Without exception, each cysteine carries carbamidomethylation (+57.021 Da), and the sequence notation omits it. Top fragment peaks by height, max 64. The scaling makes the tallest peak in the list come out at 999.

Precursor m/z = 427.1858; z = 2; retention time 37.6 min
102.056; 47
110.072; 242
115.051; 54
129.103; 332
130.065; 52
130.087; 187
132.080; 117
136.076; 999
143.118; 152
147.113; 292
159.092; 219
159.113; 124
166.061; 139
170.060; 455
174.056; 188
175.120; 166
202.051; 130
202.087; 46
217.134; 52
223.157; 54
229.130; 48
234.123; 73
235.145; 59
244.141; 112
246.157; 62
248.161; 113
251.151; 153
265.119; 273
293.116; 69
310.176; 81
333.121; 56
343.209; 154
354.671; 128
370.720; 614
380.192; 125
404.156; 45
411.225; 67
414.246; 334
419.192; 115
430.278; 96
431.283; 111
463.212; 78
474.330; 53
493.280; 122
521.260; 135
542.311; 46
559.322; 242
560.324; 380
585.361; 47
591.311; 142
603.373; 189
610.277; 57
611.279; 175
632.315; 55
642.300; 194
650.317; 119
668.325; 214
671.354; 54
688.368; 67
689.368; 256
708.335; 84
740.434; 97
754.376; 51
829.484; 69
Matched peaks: nothing assigned
Ranking: unknown

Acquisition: Enzyme: trypsin. Fragmentation used: HCD.